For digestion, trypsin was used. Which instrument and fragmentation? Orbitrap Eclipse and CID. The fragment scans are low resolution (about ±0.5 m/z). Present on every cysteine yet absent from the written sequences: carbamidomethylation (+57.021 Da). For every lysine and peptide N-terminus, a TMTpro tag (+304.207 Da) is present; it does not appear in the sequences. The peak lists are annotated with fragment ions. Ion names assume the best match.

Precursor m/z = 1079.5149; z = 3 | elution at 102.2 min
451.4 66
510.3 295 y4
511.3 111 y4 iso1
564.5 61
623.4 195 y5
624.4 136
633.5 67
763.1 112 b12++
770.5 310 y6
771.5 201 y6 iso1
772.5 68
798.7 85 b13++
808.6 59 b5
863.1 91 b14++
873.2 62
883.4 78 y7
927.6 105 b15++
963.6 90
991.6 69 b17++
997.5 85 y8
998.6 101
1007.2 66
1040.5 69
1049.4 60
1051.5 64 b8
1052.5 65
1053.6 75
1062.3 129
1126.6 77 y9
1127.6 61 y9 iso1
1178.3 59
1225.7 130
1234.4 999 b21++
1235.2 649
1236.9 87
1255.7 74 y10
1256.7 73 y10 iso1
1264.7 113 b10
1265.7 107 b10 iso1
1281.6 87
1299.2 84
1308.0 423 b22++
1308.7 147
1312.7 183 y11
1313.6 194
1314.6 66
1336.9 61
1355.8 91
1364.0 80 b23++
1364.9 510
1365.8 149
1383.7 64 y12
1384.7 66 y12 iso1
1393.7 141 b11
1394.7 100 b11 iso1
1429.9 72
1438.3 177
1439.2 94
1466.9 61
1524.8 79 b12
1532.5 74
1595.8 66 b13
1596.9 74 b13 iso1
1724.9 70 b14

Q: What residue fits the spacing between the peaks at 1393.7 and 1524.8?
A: Gap 131.1: methionine (M), residue mass 131.0.

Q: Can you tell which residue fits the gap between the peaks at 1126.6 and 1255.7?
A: The observed gap, 129.1, agrees with the residue mass of glutamate (E), 129.0.

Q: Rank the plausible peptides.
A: TIGTMDGANVEMAEEAGEENLFIFGMR - firm

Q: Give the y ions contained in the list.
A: y4, y5, y6, y7, y8, y9, y10, y11 and y12.

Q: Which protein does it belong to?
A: Glycogen phosphorylase, liver form (PYGL, P06737), residues 689 to 715.

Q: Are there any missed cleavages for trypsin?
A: Missed cleavages: none.